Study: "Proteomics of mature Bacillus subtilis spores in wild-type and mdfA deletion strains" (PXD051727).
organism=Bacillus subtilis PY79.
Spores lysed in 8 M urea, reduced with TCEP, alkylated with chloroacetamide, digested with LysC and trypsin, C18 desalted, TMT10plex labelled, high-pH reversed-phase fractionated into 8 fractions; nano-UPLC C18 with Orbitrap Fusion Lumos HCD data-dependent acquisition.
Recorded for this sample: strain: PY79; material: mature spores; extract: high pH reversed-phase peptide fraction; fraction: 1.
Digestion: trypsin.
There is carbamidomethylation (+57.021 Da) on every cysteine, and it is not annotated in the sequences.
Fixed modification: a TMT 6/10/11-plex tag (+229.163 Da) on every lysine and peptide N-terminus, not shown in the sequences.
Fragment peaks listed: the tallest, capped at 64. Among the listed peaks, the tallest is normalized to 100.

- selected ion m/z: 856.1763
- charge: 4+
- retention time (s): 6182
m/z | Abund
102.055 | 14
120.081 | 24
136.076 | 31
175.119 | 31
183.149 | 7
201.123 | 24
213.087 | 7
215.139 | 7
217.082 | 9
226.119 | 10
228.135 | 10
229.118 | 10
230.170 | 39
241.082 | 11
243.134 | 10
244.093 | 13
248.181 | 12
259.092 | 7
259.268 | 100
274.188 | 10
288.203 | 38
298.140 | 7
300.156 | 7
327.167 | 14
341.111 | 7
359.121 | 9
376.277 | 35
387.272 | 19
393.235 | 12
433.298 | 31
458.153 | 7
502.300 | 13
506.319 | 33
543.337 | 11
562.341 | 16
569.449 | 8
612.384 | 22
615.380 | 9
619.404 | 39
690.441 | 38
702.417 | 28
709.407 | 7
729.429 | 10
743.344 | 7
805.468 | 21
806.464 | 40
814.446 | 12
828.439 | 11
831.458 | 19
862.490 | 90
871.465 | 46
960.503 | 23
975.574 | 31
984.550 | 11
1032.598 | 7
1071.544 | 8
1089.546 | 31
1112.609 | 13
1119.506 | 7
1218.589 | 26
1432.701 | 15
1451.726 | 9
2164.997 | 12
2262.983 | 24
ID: YLLANGLGSDTDIAVQDDIEEEESLDIVR
Confidence in the match: 90%
PTMs: only the fixed ones
Chemical formula: C144[13C]4H238N35[15N]O56
From protein: Ribosome hibernation promotion factor (yvyD, P28368)
Protein positions: 107-135
Species: Bacillus subtilis
Order taken from the database: N5-I19
Fragment ions: Imm-E at 102.06, Imm-Y at 136.08, y1 at 175.12, internal-GLG at 228.14, intact tag at 230.17, y2 at 274.19, internal-DIA at 300.16, internal-QDD at 359.12, y3 at 387.27, b1 at 393.24, y4 at 502.30, b2 at 506.32, y5 at 615.38, b3 at 619.40, b4 at 690.44, y6 at 702.42, y7 at 831.46, y8 at 960.50, y9-H2O at 1071.54, y9 at 1089.55, y10 at 1218.59